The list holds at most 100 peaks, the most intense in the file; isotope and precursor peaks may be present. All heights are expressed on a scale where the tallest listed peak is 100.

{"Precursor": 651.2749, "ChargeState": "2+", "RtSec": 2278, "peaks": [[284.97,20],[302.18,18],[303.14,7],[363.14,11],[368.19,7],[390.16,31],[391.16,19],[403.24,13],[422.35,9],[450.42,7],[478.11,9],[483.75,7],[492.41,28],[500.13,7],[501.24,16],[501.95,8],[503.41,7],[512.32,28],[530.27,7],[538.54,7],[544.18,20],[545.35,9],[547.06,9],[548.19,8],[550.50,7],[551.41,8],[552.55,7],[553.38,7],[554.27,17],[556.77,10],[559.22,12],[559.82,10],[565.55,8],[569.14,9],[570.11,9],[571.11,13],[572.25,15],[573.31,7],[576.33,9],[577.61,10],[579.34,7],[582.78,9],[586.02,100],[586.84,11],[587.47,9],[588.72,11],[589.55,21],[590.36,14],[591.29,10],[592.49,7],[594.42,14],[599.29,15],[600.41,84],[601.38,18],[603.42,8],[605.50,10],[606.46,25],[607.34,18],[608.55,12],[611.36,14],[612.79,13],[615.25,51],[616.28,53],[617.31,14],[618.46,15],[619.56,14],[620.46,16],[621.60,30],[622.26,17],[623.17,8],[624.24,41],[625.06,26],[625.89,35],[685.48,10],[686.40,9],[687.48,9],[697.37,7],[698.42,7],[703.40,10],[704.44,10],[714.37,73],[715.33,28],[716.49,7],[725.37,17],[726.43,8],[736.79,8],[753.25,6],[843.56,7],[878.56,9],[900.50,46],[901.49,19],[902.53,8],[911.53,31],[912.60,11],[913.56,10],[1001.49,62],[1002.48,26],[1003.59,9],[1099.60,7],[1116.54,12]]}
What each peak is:
ion	m/z
y(4)+	512.32
y(5)+ +V	611.36
y(6)+ +N	725.37
y(8)+ +SV	911.53
b(3)+ +FY(+79.97)S	478.11
b(4)-H2O+	559.22
a(2)+	363.14
y(6)+ iso1	726.43
y(8)+ iso1	912.60
Proposed sequence: FY(+79.97)SVNVDYSK
Chance of being right: 65%
Other contenders: none of these, 35%

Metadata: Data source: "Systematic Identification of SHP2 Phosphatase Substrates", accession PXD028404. The analysed material came from Homo sapiens. Conditions of this sample: strain: HEK293 SHP2 knockout; material: cells; genotype: SHP2 C459S/D425A substrate-trapping mutant; treatment: EGF; extract: global, PT66 phosphotyrosine antibody and PolyMAC enrichment. Proteins were digested with trypsin. Recorded with CID fragmentation (instrument: LTQ Orbitrap Velos). Low-resolution MS/MS; allow 0.5 m/z on fragment masses.